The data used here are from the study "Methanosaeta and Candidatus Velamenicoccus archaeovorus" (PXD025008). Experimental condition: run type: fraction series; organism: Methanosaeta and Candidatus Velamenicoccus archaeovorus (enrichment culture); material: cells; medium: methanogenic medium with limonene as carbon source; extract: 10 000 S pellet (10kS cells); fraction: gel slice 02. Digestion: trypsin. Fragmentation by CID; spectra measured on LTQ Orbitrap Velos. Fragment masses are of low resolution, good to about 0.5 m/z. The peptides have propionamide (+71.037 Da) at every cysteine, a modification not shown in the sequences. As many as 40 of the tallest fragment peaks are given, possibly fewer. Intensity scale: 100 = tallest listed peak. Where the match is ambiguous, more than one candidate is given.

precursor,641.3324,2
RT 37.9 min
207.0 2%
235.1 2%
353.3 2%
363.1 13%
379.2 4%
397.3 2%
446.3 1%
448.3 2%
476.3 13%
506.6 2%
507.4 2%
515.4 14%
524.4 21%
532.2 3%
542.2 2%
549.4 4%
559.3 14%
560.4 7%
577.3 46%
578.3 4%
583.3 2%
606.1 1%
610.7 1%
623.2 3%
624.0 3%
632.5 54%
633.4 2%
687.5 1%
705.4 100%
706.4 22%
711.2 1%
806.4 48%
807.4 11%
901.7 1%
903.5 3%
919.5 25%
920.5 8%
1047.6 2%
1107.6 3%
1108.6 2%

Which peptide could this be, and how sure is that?
- AYQLTPTQGFR 0.99

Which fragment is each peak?
705.4 [y6], 632.5 [precursor-H2O^2], 806.4 [y7], 577.3 [b5], 919.5 [y8], 706.4 [y6 13C], 524.4 [y9^2], 559.3 [b5-H2O], 515.4 [y9-H2O^2], 363.1 [b3], 476.3 [b4], 807.4 [y7 13C], 920.5 [y8 13C], 549.4 [a5], 379.2 [y3], 578.3 [b5 13C], 1107.6 [b10], 903.5 [b8], 448.3 [a4], 1047.6 [y9], 353.3 [y6^2], 507.4 [y4], 1108.6 [b10 13C], 235.1 [b2]

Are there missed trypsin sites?
No missed cleavages.

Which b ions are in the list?
b2, b3, b4, b5, b8 and b10.

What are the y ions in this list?
y3, y4, y6, y7, y8 and y9.